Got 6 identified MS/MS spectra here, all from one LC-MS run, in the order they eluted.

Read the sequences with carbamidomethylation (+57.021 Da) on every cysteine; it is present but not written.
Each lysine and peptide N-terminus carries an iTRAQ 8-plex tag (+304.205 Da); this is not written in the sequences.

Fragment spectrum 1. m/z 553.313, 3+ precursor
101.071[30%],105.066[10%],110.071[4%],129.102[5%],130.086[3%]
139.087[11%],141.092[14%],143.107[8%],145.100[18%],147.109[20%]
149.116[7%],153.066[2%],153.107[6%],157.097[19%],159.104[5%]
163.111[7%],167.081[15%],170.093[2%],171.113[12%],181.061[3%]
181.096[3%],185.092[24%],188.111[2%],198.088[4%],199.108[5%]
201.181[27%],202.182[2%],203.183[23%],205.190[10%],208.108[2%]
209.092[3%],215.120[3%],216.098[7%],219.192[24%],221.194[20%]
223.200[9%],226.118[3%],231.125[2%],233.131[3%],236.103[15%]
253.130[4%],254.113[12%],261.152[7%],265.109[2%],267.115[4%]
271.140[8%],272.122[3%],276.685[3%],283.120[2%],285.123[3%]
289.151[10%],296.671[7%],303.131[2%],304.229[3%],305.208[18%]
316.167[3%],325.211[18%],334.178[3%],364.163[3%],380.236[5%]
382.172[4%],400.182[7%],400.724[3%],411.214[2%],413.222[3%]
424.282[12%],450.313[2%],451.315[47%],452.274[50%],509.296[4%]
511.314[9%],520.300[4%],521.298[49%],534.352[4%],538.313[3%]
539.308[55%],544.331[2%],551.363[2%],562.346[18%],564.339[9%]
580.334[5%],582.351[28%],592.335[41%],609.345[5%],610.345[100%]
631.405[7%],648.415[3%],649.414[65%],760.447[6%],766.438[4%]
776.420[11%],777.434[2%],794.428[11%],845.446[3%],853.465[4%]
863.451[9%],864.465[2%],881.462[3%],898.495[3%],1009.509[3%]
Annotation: y(1) +K (451.315), y(2)^2 +T (276.685), y(3) +P (649.414), y(3)^2 (325.211), b(1) +F (452.274), b(2) +S (539.308), b(3) +A (610.345), b(5) +PS (794.428), b(6) +S (881.462), b(7) +Q (1009.509), y(2)-H2O (534.352), y(3)-H2O (631.405), y(4)-NH3 (760.447), y(4)-H2O^2 (380.236), b(2)-H2O (521.298), b(3)-H2O (592.335), b(5)-H2O (776.420), b(6)-H2O (863.451), a(1) (424.282), a(2) (511.314), a(3) (582.351), a(5) (766.438), a(6) (853.465), int(PS-CO) (157.097), int(PS-H2O) (167.081), int(PT-CO) (171.113), int(PT-H2O) (181.096), int(PS) (185.092), int(SQ-H2O) (198.088), int(PT) (199.108), int(SQ) (216.098), int(QP) (226.118), int(PSS-H2O) (254.113), int(PSS) (272.122), int(PSSQ) (400.182), immonium Q (101.071), tag ion (305.208)
Ranked matches:
  FSAPSSQPTK, confident, 99%

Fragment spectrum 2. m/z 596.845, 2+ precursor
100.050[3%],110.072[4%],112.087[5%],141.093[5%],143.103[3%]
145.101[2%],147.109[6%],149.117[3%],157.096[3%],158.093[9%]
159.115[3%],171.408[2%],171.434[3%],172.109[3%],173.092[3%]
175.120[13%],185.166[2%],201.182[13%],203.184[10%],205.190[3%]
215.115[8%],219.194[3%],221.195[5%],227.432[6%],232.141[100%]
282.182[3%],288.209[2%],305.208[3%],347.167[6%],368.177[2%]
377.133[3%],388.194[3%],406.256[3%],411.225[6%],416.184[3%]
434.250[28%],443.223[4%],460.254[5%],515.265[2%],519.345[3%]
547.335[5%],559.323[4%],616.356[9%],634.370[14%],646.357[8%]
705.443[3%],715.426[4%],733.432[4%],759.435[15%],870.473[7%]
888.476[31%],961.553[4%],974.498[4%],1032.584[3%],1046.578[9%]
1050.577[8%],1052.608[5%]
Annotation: y(1) +R (175.120), y(2) +G (232.141), y(3) +D (347.167), y(4) +I (460.254), y(5) +V (559.323), y(6) +S (646.357), y(7) +L (759.435), b(1) +E (434.250), b(2) +L (547.335), b(3) +S (634.370), b(4) +V (733.432), b(6) +ID (961.553), y(1)-NH3 (158.093), y(2)-NH3 (215.115), y(4)-NH3 (443.223), b(3)-H2O (616.356), b(4)-H2O (715.426), a(1) (406.256), a(2) (519.345), a(4) (705.443), immonium R-NH3 (112.087)
Ranked matches:
  ELSVIDGR, confident, 99%

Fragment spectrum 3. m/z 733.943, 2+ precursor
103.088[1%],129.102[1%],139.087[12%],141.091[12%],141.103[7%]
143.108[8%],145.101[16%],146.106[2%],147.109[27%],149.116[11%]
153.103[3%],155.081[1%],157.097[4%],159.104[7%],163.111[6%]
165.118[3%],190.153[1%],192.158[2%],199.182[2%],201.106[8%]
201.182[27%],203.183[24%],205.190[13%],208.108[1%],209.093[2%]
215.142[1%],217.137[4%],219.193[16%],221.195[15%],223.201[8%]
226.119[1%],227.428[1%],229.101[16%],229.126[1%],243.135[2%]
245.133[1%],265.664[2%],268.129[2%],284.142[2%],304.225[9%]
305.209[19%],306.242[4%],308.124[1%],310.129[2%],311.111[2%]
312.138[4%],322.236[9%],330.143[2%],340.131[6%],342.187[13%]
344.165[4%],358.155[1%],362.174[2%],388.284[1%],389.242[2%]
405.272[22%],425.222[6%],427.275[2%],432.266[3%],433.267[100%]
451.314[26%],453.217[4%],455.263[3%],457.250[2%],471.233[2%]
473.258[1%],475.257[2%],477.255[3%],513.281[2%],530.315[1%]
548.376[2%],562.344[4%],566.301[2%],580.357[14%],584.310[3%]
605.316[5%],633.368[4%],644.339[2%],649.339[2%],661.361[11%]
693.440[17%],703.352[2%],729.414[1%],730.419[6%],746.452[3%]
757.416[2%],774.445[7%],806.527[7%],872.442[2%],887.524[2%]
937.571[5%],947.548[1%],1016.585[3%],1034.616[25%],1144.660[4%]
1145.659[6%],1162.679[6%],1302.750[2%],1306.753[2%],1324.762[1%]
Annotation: y(1) +K (451.314), y(2) +E (580.357), y(3) +L (693.440), y(4) +I (806.527), y(5) +M (937.571), y(6) +P (1034.616), b(1) +Q (433.267), b(2) +P (530.315), b(3) +M (661.361), b(4) +I (774.445), b(5) +L (887.524), b(6) +E (1016.585), y(2)-H2O (562.344), b(3)-NH3 (644.339), b(4)-NH3 (757.416), a(1) (405.272), a(3) (633.368), a(4) (746.452), int(PMIL) (455.263), int(PMILE) (584.310), tag ion (305.209)
Ranked matches:
  QPMILEK, confident, 99%

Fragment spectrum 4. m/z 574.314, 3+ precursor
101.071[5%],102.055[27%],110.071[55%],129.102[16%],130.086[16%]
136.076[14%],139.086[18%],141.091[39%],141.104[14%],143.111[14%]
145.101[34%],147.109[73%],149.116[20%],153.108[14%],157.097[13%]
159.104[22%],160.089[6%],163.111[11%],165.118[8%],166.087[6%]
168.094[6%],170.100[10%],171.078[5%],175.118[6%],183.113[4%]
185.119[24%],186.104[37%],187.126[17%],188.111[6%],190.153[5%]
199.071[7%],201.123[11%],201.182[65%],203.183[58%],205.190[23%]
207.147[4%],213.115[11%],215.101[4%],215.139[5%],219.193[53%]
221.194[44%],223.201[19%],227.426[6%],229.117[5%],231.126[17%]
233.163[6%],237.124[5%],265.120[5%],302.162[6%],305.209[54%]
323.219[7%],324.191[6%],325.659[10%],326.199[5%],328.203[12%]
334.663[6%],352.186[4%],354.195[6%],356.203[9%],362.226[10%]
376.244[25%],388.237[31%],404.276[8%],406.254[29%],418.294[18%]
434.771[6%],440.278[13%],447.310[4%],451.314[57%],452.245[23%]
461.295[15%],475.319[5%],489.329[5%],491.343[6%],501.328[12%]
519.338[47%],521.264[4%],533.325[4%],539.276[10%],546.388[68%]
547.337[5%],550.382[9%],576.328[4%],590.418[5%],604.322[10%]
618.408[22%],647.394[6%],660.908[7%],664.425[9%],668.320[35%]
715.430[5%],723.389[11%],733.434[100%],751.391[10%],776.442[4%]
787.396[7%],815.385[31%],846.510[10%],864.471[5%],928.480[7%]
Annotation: y(1) +K (451.314), y(2) +V (550.382), y(3) +N (664.425), b(1) +M[Oxidation] (452.245), b(2) +S (539.276), b(3) +E (668.320), b(4) +F (815.385), y(3)-NH3 (647.394), y(4)-NH3 (776.442), b(2)-H2O (521.264), b(3)-CH4SO (604.322), b(4)-CH4SO (751.391), b(5)-CH4SO (864.471), a(4) (787.396), immonium E (102.055), tag ion (305.209)
Ranked matches:
  M[Oxidation]SEFLENVK, fairly confident, 90%

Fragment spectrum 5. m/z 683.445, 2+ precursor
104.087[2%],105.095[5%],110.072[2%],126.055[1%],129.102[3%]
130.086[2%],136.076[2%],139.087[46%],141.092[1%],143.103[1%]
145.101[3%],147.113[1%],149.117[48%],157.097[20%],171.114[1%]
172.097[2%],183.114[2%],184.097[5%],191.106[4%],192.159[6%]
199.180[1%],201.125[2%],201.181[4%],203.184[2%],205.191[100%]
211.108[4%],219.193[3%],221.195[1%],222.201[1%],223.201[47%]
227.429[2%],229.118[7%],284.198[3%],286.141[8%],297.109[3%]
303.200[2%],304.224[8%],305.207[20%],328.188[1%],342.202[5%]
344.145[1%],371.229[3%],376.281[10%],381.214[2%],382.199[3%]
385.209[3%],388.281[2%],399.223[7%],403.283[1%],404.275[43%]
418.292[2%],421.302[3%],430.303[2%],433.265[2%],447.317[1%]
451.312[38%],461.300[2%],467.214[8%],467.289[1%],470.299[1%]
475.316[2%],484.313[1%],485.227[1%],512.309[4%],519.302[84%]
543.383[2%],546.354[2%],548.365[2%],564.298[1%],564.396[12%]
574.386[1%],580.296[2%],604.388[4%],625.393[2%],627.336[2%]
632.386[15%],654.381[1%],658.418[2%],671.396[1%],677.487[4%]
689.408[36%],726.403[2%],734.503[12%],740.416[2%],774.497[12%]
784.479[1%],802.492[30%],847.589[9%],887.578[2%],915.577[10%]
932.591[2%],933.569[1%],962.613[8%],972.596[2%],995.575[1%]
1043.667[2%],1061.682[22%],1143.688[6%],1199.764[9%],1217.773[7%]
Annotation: y(1) +K (451.312), y(2) +I (564.396), y(3) +L (677.487), y(4) +G (734.503), y(5) +I (847.589), y(6) +D (962.613), b(1) +V (404.275), b(2) +D (519.302), b(3) +I (632.386), b(4) +G (689.408), b(5) +L (802.492), b(6) +I (915.577), b(4)-H2O (671.396), b(5)-H2O (784.479), a(1) (376.281), a(3) (604.388), a(5) (774.497), a(6) (887.578), int(DIGL) (399.223)
Ranked matches:
  VDIGLIK, confident, 99%

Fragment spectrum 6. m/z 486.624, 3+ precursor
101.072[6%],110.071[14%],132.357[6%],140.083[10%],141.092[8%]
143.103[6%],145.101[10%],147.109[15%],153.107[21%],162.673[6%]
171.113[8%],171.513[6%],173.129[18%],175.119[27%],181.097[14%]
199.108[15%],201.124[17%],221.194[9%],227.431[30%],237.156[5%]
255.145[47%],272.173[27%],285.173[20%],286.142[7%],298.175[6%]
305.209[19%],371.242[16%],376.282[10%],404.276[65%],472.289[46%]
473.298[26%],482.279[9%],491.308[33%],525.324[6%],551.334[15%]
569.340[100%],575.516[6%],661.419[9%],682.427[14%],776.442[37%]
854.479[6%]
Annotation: y(1) +R (175.119), y(2) +P (272.173), y(3) +V (371.242), y(4) +T (472.289), y(5) +P (569.340), y(5)^2 (285.173), y(6) +L (682.427), y(8) +GD (854.479), b(1) +V (404.276), b(2) +S (491.308), b(4) +LG (661.419), b(5) +D (776.442), y(2)-NH3 (255.145), y(5)-H2O (551.334), b(2)-H2O (473.298), a(1) (376.282), int(LG) (171.113), int(SL-CO) (173.129), int(PT-H2O) (181.097), int(PT) (199.108), int(SL) (201.124), int(LGD) (286.142), int(PTV) (298.175)
Ranked matches:
  VSLGDLPTVPR, confident, 99%

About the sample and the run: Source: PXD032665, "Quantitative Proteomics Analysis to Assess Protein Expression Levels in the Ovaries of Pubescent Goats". The biological source of the sample is Capra hircus. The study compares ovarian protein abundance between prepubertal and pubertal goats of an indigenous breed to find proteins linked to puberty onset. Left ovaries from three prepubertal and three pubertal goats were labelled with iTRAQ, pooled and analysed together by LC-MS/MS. Proteins were cut into peptides with trypsin. The instrument in this experiment was Q Exactive HF.